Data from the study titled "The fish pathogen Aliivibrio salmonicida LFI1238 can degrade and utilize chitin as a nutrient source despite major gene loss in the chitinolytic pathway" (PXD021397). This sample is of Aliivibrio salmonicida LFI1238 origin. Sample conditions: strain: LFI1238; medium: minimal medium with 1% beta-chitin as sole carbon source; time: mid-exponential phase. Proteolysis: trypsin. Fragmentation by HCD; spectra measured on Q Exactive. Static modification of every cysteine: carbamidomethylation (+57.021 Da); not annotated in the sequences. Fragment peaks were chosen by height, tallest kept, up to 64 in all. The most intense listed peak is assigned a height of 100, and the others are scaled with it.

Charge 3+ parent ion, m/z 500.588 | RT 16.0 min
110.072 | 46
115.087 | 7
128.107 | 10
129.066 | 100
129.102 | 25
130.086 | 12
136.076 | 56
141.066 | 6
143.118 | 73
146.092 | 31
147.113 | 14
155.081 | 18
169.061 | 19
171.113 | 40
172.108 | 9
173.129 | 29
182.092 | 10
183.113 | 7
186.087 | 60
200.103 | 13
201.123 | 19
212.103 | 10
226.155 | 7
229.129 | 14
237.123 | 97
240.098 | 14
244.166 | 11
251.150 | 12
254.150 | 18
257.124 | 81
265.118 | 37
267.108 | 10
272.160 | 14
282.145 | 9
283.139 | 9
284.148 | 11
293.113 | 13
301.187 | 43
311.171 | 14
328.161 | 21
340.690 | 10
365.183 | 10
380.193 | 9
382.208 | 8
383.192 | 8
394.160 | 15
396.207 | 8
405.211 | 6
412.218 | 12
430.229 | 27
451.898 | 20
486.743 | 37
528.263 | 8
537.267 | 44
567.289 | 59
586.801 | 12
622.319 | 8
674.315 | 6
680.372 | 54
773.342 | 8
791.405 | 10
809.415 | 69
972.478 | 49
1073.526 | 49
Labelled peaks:
y1 147.113
y2 244.166
y3 301.187
y4 430.229
y5 567.289
y5(2+) 284.148
y6 680.372
y6(2+) 340.690
y7 809.415
y7(2+) 405.211
y8 972.478
y8(2+) 486.743
y9 1073.526
y9(2+) 537.267
y10(2+) 586.801
y11(2+) 622.319
b2 129.066
b3 257.124
b4 328.161
y1-H2O 129.102
y1-NH3 130.086
y2-H2O 226.155
y4-H2O 412.218
y7-H2O 791.405
y7-H2O(2+) 396.207
y9-H2O(2+) 528.263
b3-NH3 240.098
b7-NH3 674.315
a3 229.129
int AV-CO 143.118
int GP 155.081
int AV 171.113
int QA-CO 172.108
int VT-CO 173.129
int VT-H2O 183.113
int GQ 186.087
int QA 200.103
int VT 201.123
int TY-CO 237.123
int IH 251.150
int AVT-H2O 254.150
int TY 265.118
int HE 267.108
int AVT 272.160
int YE 293.113
int EIH 380.193
int TYE 394.160
H immonium 110.072
Y immonium 136.076
Potential peptides:
- AGQAVTYEIHEGPK: 99%
Chemical formula: C66H102N18O22 | Bond coverage: 12 of 13 | Protein match: Cold shock-like protein CspD (cspD, B6EIX2) | Protein positions: 44-57 | Species: Aliivibrio salmonicida | Observed mass: 1498.742 Da | Order not fixed by the main ion series: A1-G2